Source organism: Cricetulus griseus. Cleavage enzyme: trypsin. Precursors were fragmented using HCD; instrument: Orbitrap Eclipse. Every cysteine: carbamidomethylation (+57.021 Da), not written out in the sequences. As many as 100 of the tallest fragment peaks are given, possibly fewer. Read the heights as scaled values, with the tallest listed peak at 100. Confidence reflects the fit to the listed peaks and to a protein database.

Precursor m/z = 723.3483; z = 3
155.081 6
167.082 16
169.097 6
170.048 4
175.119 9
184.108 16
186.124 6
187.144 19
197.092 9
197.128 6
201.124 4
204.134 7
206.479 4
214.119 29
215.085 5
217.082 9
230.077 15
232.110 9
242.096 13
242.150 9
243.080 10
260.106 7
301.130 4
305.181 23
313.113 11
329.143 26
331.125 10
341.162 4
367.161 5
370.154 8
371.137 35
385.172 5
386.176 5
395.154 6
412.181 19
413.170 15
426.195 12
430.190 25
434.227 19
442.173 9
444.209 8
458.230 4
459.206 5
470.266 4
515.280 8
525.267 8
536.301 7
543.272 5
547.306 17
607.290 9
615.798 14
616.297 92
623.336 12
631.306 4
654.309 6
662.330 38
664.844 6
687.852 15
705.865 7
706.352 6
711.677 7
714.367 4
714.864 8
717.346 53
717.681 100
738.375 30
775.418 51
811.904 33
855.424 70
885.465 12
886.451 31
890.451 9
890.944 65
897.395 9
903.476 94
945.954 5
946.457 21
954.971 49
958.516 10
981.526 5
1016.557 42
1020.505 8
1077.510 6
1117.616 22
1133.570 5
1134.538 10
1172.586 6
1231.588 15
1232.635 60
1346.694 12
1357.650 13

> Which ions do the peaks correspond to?
175.119 y1 +R, 536.301 y8++, 687.852 y11++ +SSE, 738.375 y12++ +T, 811.904 y13++ +F, 855.424 y14++ +S, 890.944 y15++ +A, 954.971 y16++ +Q, 1020.505 y17++ +M, 260.106 b2 +QM, 459.206 b4 +QA, 946.457 y16-NH3++, 242.096 b2-H2O, 243.080 b2-NH3, 370.154 b3-H2O, 371.137 b3-NH3, 442.173 b4-NH3, 232.110 a2, 717.346 precursor-H2O+++, 717.681 precursor-NH3+++

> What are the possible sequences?
QMQASFTSSEQELEQLRR
Estimated probability: 0.99
Probably co-isolated: VNDTIQIDLETGK, 2+, precursor 723.38. Ions: 204.134 y2, 214.119 b2, 305.181 y3, 329.143 b3, 430.190 b4, 434.227 y4, 547.306 y5, 662.330 y6, 775.418 y7, 903.476 y8, 1016.557 y9, 1117.616 y10, 1232.635 y11